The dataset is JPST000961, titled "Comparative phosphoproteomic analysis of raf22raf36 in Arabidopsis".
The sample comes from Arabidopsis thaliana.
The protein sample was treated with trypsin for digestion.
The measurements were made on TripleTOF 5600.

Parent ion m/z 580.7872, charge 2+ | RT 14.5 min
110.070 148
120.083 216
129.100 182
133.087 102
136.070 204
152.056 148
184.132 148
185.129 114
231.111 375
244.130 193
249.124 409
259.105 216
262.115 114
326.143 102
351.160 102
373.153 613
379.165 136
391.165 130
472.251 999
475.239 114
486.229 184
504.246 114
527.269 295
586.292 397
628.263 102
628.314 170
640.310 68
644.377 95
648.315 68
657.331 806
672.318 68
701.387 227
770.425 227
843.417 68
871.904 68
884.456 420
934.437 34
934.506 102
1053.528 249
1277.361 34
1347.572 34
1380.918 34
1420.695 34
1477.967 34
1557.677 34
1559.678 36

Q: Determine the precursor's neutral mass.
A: Evaluating 2 × (m/z − 1.00728) gives 1159.560 Da.

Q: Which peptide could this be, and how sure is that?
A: EFNLANPNNK (99%)

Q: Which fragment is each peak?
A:
- y4, 472.25
- y5, 586.29
- y6, 657.33
- y7, 770.43
- y8, 884.46
- b3, 391.17
- b4, 504.25
- y2-17, 244.13
- y6-17, 640.31
- b2-18, 259.11
- b3-18, 373.15
- b4-18, 486.23
- a2, 249.12
- int LA, 185.13
- int NPN, 326.14
- immonium F, 120.08

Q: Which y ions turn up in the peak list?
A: y4, y5, y6, y7 and y8.

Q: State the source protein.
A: High mobility group B protein 4 (HMGB4, Q42344), residues 52 to 61; it is shared, with other genes numbering 2.

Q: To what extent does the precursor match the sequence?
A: theoretical_mz=580.7884; error=-2.0 ppm.

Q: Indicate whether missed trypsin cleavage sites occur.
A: No, none.